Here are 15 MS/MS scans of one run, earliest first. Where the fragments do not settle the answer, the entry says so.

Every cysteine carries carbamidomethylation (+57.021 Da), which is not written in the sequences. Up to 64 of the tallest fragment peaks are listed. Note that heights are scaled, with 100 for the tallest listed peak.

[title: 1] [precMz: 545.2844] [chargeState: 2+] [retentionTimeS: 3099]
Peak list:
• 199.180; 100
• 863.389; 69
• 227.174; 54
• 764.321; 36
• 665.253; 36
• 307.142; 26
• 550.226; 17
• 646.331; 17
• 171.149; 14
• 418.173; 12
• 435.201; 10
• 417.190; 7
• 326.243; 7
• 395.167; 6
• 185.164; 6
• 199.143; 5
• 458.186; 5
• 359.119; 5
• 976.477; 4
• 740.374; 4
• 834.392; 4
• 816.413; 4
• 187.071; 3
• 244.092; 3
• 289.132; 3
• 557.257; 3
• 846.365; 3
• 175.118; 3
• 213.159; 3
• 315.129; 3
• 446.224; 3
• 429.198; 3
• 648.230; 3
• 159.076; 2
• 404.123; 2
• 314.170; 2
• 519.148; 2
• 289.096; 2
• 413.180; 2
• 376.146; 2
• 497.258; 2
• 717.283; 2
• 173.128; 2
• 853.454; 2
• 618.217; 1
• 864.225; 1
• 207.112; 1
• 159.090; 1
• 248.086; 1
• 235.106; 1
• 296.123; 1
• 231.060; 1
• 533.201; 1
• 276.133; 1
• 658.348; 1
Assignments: no ion series assigned
Leading candidate: no peptide assigned

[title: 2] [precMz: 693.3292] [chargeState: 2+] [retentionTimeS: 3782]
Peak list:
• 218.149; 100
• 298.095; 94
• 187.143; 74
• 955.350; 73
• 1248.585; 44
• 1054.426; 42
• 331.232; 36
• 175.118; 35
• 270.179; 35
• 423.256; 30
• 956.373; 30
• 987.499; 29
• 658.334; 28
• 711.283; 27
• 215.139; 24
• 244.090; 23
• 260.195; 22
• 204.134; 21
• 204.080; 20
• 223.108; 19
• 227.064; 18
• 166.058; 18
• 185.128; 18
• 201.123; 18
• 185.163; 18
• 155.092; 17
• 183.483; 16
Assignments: int. LA (185.128), y2-NH3 (201.123), y2 (218.149), b2 (298.095), y3 (331.232), b6 (711.283), b8 (955.350), b9 (1054.426)
Leading candidate: HCANDIDEVLAK isolated at M+1, probability 80%

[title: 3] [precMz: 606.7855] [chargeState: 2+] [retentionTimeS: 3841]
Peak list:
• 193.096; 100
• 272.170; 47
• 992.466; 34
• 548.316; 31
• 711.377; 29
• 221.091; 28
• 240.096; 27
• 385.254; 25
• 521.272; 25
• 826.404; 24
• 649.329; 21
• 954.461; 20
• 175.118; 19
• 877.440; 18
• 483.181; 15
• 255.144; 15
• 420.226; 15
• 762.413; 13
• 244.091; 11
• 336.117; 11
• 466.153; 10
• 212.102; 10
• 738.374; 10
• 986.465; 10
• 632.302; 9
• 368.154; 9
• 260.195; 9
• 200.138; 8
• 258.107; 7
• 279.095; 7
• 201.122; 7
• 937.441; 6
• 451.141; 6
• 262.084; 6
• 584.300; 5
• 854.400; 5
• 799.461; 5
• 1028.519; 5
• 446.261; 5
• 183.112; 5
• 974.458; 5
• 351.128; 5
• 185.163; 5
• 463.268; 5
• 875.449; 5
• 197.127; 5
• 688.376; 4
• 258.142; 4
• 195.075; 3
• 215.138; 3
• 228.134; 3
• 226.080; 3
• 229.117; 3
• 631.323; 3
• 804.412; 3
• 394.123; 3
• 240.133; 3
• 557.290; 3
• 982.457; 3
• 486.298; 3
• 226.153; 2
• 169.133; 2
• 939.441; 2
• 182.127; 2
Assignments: y1 (175.118), b2-H2O (240.096), y2-NH3 (255.144), b2 (258.107), y2 (272.170), b3-H2O (368.154), y3 (385.254), b4-H2O (483.181), y4 (548.316), y5 (711.377), y6 (826.404), y7-NH3 (937.441), y7 (954.461)
Leading candidate: EQQDYYLPR isolated at M+1, probability 90%
Formula: C54H78N14O18
Matched intensity: 37%

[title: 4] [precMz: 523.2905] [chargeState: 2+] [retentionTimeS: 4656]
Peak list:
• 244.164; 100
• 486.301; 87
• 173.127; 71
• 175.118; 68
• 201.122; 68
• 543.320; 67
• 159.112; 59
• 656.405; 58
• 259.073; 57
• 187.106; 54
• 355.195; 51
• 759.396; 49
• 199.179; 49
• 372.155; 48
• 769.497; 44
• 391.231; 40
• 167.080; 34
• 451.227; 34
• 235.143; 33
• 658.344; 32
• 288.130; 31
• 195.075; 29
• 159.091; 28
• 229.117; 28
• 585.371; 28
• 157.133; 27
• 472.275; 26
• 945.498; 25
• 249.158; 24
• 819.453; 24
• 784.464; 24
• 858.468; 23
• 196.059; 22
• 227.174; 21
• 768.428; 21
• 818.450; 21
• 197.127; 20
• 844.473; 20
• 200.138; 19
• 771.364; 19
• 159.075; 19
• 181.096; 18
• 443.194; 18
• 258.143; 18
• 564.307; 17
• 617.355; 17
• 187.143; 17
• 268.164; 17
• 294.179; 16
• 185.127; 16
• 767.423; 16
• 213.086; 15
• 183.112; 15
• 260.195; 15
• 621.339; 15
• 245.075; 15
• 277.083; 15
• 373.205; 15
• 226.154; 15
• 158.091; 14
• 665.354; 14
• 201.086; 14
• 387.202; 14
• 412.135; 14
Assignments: imm. W (159.091), a2 (159.112), b2 (187.106), y2-H2O (226.154), y2 (244.164), b3-H2O (268.164), y3-H2O (355.195), y3 (373.205), int. VTW (387.202), y4 (472.275), y5 (658.344), y6 (759.396), y7 (858.468), y8 (945.498)
Leading candidate: VSVTWVEPK isolated at M+1, probability 99%
Formula: C49H77N11O14
Matched intensity: 26%

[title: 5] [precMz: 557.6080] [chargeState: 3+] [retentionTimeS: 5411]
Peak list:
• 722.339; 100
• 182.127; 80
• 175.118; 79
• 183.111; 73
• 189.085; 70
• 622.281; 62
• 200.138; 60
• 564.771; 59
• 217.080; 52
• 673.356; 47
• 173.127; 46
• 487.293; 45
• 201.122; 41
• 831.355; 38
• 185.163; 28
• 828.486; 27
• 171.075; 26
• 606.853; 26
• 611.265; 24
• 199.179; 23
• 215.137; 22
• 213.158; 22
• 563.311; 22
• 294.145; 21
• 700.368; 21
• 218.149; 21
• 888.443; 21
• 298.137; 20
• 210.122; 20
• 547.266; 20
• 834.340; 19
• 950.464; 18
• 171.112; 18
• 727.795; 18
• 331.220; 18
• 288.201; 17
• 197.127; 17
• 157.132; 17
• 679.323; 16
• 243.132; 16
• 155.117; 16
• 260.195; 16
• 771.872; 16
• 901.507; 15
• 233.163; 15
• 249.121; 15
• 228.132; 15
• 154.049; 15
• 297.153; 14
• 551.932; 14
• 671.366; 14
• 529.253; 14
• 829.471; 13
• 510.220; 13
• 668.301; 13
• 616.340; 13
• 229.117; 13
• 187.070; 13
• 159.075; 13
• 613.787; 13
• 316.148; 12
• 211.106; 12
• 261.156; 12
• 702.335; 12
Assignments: no ion series assigned
Leading candidate: no reliable match

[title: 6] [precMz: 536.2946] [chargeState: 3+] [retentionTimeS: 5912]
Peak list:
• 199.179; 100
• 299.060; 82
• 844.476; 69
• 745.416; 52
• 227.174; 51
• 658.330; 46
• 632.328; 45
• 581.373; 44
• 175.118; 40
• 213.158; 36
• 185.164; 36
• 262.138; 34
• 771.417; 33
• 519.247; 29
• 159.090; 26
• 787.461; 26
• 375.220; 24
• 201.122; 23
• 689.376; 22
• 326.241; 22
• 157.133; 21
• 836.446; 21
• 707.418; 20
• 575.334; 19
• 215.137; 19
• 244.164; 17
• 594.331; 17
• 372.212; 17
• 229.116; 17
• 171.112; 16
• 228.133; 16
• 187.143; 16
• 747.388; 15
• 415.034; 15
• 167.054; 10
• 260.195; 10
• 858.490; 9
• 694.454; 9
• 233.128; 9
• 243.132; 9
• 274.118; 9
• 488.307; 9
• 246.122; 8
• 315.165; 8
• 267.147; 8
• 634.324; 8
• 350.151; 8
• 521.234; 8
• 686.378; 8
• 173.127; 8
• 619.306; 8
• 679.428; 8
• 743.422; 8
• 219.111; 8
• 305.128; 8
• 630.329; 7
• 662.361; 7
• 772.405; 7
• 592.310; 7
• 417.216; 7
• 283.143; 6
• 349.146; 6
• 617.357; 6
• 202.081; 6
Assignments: a2 (233.128), y2 (262.138), y3 (375.220), y4 (488.307), y5 (575.334), b6-CH4SO (594.331), b6 (658.330), y6 (689.376), b7-CH4SO (707.418), a7 (743.422), y13 2+ (747.388), b7 (771.417), y7 (836.446)
Leading candidate: IM(ox)RPSGIFNSIIDK, probability 65%; else IMRP(ox)SGIFNSIIDK, probability 10%

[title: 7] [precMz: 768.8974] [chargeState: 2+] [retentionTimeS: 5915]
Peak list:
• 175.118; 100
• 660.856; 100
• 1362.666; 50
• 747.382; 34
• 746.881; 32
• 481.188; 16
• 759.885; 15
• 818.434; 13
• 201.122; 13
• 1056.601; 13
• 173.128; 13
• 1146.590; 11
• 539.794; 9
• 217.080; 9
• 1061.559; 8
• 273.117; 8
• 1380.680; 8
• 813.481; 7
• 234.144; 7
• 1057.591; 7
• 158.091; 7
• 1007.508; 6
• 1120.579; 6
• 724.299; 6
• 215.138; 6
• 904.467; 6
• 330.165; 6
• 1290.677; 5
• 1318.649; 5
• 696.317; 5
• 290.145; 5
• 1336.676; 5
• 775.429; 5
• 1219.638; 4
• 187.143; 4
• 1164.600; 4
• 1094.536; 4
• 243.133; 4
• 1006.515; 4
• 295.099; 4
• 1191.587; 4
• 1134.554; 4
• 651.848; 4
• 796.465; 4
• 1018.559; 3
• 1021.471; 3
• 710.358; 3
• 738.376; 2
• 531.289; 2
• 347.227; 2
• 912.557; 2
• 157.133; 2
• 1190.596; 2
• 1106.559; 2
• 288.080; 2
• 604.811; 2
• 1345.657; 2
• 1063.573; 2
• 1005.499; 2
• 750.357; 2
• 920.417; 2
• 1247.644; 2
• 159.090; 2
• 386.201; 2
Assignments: y1-NH3 (158.091), int. VT-CO (173.128), y1 (175.118), int. TI-CO (187.143), int. VT (201.122), int. TI (215.138), b2 (217.080), y2-NH3 (273.117), y2 (290.145), b3 (330.165), y3-NH3 (386.201), b4 (481.188), y12-H2O 2+ (651.848), y12 2+ (660.856), a7 (696.317), b7 (724.299), p-H2O 2+ (759.885), y7 (813.481), y8 (912.557), b9 (920.417), b10 (1021.471), y10 (1056.601), a11 (1106.559), b11 (1134.554), y11-NH3 (1190.596), b12 (1247.644), b13 (1362.666)
Leading candidate: TDLEGSVPVTIIDR and a sodium ion in place of a proton (+21.982 Da), position not fixed by the fragments, probability 90%

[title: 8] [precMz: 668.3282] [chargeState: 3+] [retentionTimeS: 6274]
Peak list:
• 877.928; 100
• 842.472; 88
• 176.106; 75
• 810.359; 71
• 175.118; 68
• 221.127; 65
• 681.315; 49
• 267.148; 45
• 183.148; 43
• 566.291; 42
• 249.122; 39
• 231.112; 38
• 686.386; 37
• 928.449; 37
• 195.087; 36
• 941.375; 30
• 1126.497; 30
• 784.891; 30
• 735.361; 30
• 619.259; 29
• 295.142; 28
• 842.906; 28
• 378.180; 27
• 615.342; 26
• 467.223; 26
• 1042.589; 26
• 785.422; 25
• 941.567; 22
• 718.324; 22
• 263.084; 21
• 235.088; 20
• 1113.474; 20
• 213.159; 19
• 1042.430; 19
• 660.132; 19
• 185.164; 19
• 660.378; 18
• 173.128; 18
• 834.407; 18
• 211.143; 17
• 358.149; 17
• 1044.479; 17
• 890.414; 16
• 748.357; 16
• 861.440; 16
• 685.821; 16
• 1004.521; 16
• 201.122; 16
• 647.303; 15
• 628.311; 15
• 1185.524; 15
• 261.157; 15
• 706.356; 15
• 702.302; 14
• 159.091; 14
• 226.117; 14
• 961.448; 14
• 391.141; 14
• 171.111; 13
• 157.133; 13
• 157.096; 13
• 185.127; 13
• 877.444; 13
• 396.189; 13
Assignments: no ion series assigned
Leading candidate: no peptide assigned

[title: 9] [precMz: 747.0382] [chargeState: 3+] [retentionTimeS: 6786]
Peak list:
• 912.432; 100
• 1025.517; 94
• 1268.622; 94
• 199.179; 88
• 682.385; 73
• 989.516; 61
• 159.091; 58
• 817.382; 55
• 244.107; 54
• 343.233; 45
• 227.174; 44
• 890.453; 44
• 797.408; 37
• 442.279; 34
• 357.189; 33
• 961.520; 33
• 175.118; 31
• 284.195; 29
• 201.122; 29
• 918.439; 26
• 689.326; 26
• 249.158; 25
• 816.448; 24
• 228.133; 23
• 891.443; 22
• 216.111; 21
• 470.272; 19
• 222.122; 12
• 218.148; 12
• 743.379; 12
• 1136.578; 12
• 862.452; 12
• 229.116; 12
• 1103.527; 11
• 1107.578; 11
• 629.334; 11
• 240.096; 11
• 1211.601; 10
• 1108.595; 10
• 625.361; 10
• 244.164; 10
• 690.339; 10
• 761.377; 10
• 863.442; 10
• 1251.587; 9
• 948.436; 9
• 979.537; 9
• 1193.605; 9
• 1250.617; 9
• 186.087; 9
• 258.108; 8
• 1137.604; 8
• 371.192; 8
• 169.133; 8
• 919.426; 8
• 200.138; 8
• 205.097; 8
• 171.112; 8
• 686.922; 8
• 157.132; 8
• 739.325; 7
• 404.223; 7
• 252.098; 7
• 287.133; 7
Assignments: imm. W (159.091), int. GAG (186.087), y2-H2O (200.138), y2-NH3 (201.122), y2 (218.148), int. GQT (287.133), y3 (404.223), b5 (629.334), y6 (689.326), b6 (743.379), y8 (817.382), a7 (862.452), b7 (890.453), y9 (918.439), a8 (961.520), b8 (989.516), y11 (1103.527), b9 (1136.578), b10 (1193.605)
Leading candidate: LFRPDNFVFGQTGAGNNWAK, probability 50%; else IFRPDNFVFGQTGAGNNWAK, probability 50%

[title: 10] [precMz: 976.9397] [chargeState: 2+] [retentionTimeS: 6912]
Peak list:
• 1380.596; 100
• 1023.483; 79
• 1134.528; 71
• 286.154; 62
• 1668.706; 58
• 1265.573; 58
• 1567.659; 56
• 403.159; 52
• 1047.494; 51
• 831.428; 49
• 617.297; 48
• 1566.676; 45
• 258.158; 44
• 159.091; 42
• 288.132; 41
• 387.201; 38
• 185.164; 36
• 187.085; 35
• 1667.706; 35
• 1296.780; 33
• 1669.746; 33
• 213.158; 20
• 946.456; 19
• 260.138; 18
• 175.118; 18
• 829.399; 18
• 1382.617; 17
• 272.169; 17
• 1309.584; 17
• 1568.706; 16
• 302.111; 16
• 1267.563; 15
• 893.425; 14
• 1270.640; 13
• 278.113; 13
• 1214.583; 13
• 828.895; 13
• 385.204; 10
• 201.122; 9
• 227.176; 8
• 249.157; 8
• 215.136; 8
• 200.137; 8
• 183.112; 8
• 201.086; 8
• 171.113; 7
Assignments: no ion series assigned
Leading candidate: unassigned

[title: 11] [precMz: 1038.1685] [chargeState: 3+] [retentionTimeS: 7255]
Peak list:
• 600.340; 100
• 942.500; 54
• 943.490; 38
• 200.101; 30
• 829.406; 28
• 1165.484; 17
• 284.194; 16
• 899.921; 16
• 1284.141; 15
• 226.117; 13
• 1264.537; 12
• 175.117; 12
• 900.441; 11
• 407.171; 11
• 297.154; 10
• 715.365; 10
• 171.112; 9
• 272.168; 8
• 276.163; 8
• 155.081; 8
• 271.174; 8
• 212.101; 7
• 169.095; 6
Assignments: b2 (171.112), y1 (175.117), int. AQ (200.101), int. PN (212.101), int. PQ (226.117), y2 (276.163), b3 (284.194), int. PQA (297.154), y5 (600.340), y6 (715.365), y7 (829.406), y8 (942.500)
Leading candidate: GLIVN(deam)AQSPQAVLDSDCDDGILNDPNITR isolated at M+1, probability 55%; else GLIVNAQ(deam)SPQAVLDSDCDDGILNDPNITR isolated at M+1, probability 15%; else GLIVNAQSPQ(deam)AVLDSDCDDGILNDPNITR isolated at M+1, probability 15%; else GLIVNAQSPQAVLDSDCDDGILNDPNITR isolated at M+2, probability 5%

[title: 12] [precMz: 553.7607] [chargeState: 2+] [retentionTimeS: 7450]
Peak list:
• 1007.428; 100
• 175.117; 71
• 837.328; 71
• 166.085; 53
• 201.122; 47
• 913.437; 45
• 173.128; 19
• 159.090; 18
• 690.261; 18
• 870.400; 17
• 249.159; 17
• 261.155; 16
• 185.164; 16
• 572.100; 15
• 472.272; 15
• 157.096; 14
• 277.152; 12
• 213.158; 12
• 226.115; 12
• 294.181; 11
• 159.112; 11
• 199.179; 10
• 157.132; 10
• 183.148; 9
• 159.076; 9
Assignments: b2 (157.096), int. SA (159.076), y1 (166.085), int. LF (261.155), y6 (690.261), y7 (837.328), b8 (870.400), y9 (1007.428)
Leading candidate: VGLFQDTSAF with a sodium ion in place of a proton (+21.982 Da); the site is not settled, probability 90%

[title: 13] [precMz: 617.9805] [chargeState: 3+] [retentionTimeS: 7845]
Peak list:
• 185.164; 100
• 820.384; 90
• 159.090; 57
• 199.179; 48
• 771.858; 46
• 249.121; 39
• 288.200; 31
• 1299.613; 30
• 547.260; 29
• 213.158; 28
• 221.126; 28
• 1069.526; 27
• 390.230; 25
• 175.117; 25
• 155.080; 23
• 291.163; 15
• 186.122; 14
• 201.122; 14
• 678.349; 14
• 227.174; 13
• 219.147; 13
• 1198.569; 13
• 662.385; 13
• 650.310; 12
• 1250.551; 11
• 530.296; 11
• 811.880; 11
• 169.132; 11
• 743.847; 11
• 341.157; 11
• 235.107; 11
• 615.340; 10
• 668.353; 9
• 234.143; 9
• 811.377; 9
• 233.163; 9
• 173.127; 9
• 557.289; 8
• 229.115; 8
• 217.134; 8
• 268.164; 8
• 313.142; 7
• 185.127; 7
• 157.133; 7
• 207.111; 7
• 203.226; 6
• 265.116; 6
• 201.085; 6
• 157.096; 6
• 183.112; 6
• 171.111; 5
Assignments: int. PG (155.080), int. GV (157.096), imm. W (159.090), a2 (185.164), b2 (213.158), y2 (234.143), int. IPG (268.164), y3 (291.163), int. PGW (341.157), y4 (390.230), y15 3+ (547.260), y12 2+ (650.310), y14 2+ (771.858), y15-H2O 2+ (811.377), y15-NH3 2+ (811.880), y15 2+ (820.384), y10 (1069.526), y11 (1198.569), y12 (1299.613)
Leading candidate: VIPGWTEGVQLMEVGSK plus a sodium ion in place of a proton (+21.982 Da), site not determined, probability 90%

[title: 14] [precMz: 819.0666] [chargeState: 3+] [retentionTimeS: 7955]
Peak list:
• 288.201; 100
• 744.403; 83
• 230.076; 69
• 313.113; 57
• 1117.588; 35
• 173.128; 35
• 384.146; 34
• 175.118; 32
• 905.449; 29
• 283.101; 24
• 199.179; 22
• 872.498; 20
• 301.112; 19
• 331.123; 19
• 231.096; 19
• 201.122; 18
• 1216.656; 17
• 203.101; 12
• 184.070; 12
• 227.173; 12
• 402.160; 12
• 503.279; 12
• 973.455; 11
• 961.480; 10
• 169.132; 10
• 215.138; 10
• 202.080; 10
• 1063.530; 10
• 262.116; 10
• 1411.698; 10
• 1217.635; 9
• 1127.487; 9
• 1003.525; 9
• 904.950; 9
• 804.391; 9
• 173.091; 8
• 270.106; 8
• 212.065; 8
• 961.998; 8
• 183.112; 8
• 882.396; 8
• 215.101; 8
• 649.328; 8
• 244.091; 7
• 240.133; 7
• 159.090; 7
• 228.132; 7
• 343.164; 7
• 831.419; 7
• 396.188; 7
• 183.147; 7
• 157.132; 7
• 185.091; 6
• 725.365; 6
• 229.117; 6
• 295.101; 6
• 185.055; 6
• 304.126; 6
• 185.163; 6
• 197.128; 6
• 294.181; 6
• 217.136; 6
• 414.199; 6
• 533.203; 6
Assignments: int. TA (173.091), y1 (175.118), int. TT-H2O (185.091), int. LT-H2O (197.128), int. EV-CO (201.122), a2 (202.080), int. TT (203.101), b2-H2O (212.065), int. LT (215.138), int. EV (229.117), b2 (230.076), int. NE (244.091), int. FN (262.116), y2 (288.201), b3-H2O (313.113), b3 (331.123), b4-H2O (384.146), b4 (402.160), b5 (533.203), y6 (744.403), y7 (872.498), y15 2+ (904.950), y15 2+ isotope (905.449), y9 (1117.588), y10 (1216.656)
Leading candidate: NDTAMLTTFNEVNMKPIMDLR isolated at M+1, probability 95%
Formula: C104H172N28O34S3
Matched intensity: 61%

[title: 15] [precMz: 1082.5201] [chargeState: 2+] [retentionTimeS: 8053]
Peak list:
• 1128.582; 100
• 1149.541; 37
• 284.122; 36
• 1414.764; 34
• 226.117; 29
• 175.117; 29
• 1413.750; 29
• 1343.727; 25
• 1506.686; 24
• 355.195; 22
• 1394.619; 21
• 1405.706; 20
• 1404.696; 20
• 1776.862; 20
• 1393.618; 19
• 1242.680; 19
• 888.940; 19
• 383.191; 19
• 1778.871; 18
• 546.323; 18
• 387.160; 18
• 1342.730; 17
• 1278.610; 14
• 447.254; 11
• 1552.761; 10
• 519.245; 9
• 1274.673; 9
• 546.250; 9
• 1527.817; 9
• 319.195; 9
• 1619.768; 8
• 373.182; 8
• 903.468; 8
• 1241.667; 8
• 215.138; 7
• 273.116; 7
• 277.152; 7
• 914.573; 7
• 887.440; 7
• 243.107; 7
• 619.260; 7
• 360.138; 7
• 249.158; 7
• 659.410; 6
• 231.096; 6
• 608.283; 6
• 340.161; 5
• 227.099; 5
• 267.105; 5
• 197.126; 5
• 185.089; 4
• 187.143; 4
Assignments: b3 (273.116), y3 (319.195), b4 (387.160), y4 (447.254), y5 (546.323), y6 (659.410), y16 2+ (888.940), y9 (914.573), y13 (1404.696), y13 isotope (1405.706), y16 (1776.862)
Leading candidate: SGQNPQFMDDELAAIVQTAK isolated at M+1, probability 90%
Formula: C92H147N25O33S
Matched intensity: 19%

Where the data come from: Protease: trypsin. Spectra from Q Exactive.